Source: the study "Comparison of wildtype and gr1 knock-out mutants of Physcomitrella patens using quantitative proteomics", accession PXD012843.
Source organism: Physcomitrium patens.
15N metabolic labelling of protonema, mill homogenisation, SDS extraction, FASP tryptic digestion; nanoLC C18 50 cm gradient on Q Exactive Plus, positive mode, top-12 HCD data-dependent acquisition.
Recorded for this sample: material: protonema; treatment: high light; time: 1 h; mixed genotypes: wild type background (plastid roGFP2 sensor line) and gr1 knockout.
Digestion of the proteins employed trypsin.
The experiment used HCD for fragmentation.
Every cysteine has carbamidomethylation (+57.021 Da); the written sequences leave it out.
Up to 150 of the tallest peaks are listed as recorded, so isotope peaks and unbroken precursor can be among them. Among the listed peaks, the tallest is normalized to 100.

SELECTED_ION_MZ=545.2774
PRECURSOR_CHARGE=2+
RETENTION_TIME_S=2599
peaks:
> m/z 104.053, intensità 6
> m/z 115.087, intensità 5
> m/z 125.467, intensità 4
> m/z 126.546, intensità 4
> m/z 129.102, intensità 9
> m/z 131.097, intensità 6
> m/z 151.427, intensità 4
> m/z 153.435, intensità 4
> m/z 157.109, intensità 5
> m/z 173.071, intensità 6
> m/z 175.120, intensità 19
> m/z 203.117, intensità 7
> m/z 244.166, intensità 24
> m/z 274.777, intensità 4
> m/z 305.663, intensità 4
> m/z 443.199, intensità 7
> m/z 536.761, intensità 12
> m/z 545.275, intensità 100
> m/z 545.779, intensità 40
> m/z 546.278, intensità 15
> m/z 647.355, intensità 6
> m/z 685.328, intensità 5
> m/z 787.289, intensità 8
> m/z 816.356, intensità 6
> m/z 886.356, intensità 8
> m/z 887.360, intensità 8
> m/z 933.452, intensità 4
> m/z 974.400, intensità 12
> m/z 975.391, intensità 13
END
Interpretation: RGNDEIMVR [0.99]
Elemental formula: C43H76N16O15S
Theoretical neutral mass: 1088.5397 Da
Share of listed intensity explained: 64%
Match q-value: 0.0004
Neutral mass: 1088.540 Da
Residues whose order the peaks leave open: G2-D4, E5-I6
What each peak is: parent++ at 545.28 | parent++ isotope at 545.78 | y1+ at 175.12 | parent++ 2nd isotope at 546.28 | parent-NH3++ at 536.76 | b4+ at 443.20 | b7+ at 816.36 | y5+ at 647.36 | imm(M) at 104.05 | b6+ at 685.33 | y1-H2O+ at 157.11 | y8+ at 933.45